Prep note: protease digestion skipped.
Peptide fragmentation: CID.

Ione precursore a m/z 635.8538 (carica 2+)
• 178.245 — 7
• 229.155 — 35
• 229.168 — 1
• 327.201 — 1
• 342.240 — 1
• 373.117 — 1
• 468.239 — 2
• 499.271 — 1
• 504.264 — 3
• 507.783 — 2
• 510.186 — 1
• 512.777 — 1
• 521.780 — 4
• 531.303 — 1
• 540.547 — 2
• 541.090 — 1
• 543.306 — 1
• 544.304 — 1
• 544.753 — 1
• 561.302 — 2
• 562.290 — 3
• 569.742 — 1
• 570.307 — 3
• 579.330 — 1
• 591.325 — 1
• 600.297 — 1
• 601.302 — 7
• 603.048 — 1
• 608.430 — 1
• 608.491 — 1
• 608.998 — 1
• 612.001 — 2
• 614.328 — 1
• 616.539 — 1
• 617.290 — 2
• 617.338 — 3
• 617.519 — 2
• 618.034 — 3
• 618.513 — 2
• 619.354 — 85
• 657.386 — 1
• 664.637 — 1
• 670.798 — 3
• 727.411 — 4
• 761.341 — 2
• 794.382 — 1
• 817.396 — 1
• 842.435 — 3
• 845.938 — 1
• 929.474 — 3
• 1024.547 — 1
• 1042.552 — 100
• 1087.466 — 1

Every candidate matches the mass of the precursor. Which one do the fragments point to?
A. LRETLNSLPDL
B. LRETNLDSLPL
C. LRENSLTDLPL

Candidate B. Number of matched b and y ions: 3 for A, 11 for B and 6 for C.

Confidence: 99%
Ions assigned:
229.155,y2
342.240,y3
512.777,b9-H2O²⁺
521.780,b9²⁺
544.304,y5
561.302,b10-H2O²⁺
570.307,b10²⁺
614.328,b5
657.386,y6
727.411,b6
842.435,b7
929.474,b8
1024.547,b9-H2O
1042.552,b9